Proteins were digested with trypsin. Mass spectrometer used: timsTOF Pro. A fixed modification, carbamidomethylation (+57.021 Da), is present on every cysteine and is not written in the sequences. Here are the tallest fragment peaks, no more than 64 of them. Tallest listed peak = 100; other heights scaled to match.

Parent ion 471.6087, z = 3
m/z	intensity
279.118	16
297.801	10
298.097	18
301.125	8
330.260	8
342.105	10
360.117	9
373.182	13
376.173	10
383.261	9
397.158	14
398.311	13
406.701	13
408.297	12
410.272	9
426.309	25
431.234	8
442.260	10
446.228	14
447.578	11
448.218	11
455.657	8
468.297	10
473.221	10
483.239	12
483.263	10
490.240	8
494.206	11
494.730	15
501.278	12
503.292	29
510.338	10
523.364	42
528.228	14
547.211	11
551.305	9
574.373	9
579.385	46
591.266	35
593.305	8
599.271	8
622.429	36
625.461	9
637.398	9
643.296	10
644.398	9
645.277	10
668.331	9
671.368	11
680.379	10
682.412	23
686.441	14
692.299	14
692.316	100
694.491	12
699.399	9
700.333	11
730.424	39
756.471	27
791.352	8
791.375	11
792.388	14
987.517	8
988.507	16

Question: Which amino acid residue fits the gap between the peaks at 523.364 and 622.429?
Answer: The step is 99.065; valine (V) has residue mass 99.068 and matches it.

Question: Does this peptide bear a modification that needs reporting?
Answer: No reportable modification.

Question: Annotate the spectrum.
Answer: a4 at 398.311, b4-H2O at 408.297, b4 at 426.309, y3 at 431.234, b5 at 523.364, b10-H2O²⁺ at 551.305, y4 at 591.266, b6 at 622.429, y5 at 692.316, y6 at 791.375, y8 at 987.517

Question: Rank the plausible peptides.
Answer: ALKLPVVTCHFK (0.99)